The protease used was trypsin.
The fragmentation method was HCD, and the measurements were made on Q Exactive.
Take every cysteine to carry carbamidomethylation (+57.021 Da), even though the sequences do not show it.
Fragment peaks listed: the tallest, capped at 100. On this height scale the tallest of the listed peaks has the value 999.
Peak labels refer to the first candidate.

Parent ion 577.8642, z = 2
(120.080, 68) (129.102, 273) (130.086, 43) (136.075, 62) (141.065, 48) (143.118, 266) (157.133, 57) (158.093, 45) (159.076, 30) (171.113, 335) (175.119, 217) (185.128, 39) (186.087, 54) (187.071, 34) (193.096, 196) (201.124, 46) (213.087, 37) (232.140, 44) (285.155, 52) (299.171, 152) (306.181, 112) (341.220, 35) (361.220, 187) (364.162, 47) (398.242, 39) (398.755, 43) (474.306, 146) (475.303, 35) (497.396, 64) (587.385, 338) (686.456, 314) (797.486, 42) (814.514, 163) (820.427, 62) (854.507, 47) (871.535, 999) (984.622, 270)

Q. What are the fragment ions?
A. 143.118 [a2], 157.133 [internal AI-CO], 158.093 [y1-NH3], 171.113 [b2], 175.119 [y1], 185.128 [internal AI], 186.087 [internal GQ], 201.124 [internal LS], 285.155 [internal GQV], 299.171 [internal IGQ], 341.220 [b4], 361.220 [y3], 398.242 [internal IGQV], 398.755 [y7-H2O 2+], 474.306 [y4], 587.385 [y5], 686.456 [y6], 797.486 [y7-NH3], 814.514 [y7], 854.507 [y8-NH3], 871.535 [y8], 984.622 [y9]

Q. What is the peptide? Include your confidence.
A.
- VAIGQVLLSVR, 99%

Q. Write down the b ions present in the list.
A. b2 and b4.

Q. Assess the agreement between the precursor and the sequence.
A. With a calculated m/z of 577.8664, the error comes to -3.8 ppm.

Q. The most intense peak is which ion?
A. Ion: y8. m/z: 871.535. Corresponds to the last 8 residues (GQVLLSVR), charge 1+.

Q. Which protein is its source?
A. Large ribosomal subunit protein uL16x (RPL10C, Q93W22), residues 129 to 139; the same sequence is also encoded elsewhere (other genes: 5).